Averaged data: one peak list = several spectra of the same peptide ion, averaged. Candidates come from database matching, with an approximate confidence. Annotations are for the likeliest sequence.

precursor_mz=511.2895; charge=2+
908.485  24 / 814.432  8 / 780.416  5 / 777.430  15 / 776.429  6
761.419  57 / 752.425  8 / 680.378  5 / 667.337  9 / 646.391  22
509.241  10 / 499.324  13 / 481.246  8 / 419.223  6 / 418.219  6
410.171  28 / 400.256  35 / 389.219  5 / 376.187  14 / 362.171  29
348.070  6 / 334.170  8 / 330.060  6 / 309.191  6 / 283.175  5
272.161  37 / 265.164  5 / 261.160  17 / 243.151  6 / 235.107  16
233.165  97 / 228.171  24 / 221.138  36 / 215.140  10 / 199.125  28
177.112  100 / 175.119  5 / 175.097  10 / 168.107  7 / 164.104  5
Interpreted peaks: y3 +PGV (272.161), y4 +K (400.256), y5 +V (499.324), y6 +F (646.391), y7 +D (761.419), y8 +F (908.485), b2 +IF (261.160), b3 +D (376.187), b2-H2O (243.151), a2 (233.165), internal VK (228.171), internal KPG (283.175), internal DFV (362.171), internal FDF (410.171), internal FDFV (509.241)
Best candidate: IFDFVKPGV
Confidence: 0.99
Alternative assignments: none in contention
Modified residues: none; Molecular formula: C51H76N10O12; Explained intensity: 56%; Bonds covered: 6 of 8; From protein: Fructose-bisphosphate aldolase class 2 (fbaA, P0AB71); Location: 4-12; Residues the ladder does not order: P7-V9

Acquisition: Sample organism: Escherichia coli. Peptides were fragmented with HCD.